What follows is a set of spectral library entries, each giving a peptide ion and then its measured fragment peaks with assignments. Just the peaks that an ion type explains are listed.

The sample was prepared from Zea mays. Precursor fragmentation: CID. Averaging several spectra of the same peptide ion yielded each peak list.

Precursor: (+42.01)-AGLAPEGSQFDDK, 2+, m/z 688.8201
(256.160;144) (a3)
(262.134;26) (y2)
(284.155;317) (b3)
(355.191;158) (b4)
(377.160;29) (y3)
(499.206;23) (internal PEGSQ)
(502.711;12) (y9-H2O++)
(511.717;424) (y9++)
(524.227;45) (y4)
(547.234;150) (y10++)
(646.273;31) (internal PEGSQF)
(652.285;42) (y5)
(679.806;42) (parent-H2O++)
(739.316;37) (y6)
(796.336;192) (y7)
(907.364;26) (y8-H2O)
(925.375;111) (y8)
(1004.419;50) (y9-H2O)
(1022.428;999) (y9)
(1075.458;15) (y10-H2O)
(1093.466;258) (y10)
ID confidence: high, 99%

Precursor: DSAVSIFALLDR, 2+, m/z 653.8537
(256.089;197) (b3-H2O)
(274.098;105) (b3)
(345.175;134) (a4)
(373.168;206) (b4)
(403.226;69) (y3)
(419.220;41) (internal SIFA)
(442.183;86) (b5-H2O)
(460.201;94) (b5)
(516.310;239) (y4)
(555.280;146) (b6-H2O)
(587.345;499) (y5)
(645.332;53) (parent-NH3++)
(717.382;52) (y6-NH3)
(734.413;826) (y6)
(847.487;439) (y7)
(934.521;999) (y8)
(1033.589;155) (y9)
(1104.629;125) (y10)
(1105.616;70) (y10 isotope)
ID confidence: high, 99%